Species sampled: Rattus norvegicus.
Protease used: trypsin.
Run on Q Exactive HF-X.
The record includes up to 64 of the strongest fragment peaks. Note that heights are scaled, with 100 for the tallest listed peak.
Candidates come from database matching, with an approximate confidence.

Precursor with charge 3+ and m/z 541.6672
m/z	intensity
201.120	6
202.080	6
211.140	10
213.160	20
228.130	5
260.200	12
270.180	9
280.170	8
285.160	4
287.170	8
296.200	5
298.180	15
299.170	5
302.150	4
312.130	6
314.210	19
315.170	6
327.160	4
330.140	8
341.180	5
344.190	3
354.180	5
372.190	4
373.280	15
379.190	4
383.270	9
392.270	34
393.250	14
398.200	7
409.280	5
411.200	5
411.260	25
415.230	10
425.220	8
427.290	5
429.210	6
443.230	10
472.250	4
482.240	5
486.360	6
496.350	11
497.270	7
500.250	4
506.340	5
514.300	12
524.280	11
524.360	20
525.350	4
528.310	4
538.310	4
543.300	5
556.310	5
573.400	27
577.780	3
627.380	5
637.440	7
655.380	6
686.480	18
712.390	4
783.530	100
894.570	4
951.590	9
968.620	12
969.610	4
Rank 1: VLGASGGIGQPLSLLLK, probability 99%
Precursor error: +1.9 ppm
Intensity explained: 53%
Observed mass: 1621.980 Da
What each peak is:
internal SGG: 202.080
b2: 213.160
y2: 260.200
b3: 270.180
internal IGQ: 299.170
y3: 373.280
y7-H2O++: 383.270
y7++: 392.270
internal PLSL: 411.260
internal LSLL: 427.290
y4: 486.360
b7-H2O: 524.280
y5: 573.400
a8: 627.380
b8: 655.380
y6: 686.480
b9: 712.390
y7: 783.530
y8-NH3: 894.570
y9-NH3: 951.590
y9: 968.620